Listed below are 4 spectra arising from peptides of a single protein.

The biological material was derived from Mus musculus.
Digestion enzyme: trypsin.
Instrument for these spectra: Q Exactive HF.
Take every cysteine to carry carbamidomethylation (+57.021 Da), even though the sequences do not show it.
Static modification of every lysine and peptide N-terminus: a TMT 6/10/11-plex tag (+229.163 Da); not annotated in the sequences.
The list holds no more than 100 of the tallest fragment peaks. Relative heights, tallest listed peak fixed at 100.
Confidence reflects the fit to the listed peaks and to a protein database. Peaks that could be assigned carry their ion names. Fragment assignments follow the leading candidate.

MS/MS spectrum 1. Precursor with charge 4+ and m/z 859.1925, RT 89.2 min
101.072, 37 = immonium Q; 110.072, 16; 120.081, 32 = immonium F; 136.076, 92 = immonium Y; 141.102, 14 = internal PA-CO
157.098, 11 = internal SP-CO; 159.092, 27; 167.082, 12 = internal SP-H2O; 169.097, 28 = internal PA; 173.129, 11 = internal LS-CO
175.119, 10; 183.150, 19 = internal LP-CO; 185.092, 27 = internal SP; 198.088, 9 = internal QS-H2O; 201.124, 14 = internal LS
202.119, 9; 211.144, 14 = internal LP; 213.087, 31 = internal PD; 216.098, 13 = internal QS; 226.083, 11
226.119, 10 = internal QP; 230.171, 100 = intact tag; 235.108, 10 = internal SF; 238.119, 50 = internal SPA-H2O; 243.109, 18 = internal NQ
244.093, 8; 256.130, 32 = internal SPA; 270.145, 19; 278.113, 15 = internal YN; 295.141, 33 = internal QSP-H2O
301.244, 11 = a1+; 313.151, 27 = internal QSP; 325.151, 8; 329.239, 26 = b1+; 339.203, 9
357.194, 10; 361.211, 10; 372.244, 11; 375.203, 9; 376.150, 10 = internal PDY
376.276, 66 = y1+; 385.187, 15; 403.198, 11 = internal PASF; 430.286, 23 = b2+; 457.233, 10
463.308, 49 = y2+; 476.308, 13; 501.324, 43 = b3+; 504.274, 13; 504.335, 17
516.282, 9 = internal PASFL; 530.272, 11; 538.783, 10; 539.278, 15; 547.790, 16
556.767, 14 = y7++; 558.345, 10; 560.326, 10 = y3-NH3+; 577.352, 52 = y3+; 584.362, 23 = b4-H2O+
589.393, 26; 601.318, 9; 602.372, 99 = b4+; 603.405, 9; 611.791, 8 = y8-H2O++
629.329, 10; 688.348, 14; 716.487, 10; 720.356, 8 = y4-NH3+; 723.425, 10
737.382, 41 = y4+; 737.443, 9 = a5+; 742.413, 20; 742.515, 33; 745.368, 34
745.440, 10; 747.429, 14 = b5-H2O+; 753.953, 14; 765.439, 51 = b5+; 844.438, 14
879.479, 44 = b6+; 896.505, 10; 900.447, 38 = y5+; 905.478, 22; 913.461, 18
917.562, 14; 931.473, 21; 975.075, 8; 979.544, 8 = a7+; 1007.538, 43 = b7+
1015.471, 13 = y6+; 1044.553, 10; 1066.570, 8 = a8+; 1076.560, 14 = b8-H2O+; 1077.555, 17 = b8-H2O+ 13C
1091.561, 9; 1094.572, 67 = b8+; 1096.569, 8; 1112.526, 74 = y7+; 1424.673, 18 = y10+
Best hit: VTATYNQSPASFLSSILPSQPDYCNSK - 99%

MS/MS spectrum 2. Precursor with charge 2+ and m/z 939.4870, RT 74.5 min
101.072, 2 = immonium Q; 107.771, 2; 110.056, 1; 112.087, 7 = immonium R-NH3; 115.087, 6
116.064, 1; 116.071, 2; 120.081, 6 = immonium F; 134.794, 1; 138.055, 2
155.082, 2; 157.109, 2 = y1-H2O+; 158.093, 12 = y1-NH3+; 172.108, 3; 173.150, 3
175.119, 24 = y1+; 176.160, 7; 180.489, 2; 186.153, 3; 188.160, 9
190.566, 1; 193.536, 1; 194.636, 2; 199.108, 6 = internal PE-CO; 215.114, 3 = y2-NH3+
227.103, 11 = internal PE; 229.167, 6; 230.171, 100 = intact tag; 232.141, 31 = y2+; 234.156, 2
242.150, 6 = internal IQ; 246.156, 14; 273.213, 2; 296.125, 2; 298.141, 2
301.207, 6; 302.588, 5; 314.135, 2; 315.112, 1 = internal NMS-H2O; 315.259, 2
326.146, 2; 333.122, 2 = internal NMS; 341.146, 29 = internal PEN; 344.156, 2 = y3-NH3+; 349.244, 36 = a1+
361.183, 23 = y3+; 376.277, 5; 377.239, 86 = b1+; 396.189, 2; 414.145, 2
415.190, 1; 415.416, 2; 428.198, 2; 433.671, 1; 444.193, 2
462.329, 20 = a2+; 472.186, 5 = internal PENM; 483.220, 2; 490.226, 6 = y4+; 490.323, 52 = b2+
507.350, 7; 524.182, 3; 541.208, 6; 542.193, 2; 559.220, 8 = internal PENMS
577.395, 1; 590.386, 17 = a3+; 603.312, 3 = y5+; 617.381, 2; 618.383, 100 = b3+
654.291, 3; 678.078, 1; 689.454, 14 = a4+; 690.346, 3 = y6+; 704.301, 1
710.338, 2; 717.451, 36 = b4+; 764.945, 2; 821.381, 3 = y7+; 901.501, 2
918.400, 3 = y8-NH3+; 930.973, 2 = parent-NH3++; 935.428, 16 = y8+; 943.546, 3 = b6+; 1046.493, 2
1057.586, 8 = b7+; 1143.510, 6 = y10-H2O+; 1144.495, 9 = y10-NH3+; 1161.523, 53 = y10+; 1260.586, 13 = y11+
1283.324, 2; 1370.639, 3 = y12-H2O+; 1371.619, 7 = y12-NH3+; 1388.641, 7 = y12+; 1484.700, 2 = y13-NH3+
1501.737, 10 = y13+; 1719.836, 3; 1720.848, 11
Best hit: FIQVPENMSIEEGR - 99%

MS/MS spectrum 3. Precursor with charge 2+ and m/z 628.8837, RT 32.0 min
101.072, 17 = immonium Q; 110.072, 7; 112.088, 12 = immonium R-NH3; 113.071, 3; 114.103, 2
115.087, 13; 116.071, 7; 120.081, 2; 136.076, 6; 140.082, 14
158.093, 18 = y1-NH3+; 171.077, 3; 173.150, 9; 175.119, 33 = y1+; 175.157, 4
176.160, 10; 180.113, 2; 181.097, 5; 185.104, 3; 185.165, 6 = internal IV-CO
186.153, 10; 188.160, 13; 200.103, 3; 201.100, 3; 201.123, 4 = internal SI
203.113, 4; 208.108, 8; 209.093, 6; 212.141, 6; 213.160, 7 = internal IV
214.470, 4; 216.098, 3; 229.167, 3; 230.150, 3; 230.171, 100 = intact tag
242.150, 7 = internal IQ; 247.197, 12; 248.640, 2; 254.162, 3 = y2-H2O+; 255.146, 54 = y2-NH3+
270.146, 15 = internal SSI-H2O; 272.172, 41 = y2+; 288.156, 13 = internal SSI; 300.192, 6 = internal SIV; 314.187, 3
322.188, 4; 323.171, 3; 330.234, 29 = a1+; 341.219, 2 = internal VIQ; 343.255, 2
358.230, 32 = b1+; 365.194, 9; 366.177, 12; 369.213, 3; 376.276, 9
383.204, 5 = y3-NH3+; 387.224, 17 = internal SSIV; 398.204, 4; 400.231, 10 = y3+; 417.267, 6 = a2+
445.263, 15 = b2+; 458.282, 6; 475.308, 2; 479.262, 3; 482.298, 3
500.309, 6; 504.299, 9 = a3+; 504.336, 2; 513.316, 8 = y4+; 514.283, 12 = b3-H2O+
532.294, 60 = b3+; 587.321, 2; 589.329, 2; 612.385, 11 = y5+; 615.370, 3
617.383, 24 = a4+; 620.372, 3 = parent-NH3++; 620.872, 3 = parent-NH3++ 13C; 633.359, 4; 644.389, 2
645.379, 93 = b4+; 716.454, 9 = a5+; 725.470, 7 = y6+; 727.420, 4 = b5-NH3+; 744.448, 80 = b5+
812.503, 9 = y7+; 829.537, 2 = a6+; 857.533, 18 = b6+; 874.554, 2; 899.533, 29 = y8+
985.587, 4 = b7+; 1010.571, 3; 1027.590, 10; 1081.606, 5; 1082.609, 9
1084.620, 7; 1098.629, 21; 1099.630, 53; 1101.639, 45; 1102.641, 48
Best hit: QSSIVIQPR - 99%

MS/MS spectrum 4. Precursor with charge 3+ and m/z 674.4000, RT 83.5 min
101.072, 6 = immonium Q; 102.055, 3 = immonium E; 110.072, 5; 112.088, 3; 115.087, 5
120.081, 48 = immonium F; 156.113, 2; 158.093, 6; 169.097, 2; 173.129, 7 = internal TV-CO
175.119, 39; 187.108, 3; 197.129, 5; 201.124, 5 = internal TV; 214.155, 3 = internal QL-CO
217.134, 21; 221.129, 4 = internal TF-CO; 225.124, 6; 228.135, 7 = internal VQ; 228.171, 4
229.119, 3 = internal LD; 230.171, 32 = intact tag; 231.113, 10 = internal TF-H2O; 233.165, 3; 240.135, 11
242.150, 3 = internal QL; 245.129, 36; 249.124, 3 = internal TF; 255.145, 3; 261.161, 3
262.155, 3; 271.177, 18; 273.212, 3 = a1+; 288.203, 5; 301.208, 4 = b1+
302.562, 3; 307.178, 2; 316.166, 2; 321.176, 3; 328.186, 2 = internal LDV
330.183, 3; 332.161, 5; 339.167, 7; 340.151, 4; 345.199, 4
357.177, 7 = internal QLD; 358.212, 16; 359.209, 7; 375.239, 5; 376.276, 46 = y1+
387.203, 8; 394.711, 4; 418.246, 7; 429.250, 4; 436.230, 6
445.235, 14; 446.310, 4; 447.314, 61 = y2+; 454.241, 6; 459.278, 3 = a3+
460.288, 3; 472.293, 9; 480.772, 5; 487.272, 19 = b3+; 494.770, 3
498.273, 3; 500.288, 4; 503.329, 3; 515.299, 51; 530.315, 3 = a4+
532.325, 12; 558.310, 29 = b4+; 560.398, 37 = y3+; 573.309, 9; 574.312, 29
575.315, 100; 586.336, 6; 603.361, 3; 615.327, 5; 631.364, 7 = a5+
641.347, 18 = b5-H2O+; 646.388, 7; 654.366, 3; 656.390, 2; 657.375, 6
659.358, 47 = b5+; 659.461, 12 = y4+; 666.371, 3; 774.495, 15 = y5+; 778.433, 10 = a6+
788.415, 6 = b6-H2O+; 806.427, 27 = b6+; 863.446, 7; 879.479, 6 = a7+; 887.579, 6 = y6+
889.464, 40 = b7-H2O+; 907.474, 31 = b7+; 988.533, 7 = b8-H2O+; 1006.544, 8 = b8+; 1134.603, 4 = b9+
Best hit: AGEATFTVQLDVLAK - 99%

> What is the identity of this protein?
Myotilin (Myot, Q9JIF9).

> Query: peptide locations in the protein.
QSSIVIQPR (37-45), VTATYNQSPASFLSSILPSQPDYCNSK (84-110), FIQVPENMSIEEGR (250-263), AGEATFTVQLDVLAK (327-341).

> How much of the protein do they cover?
Covered residues: 65/496 (13%).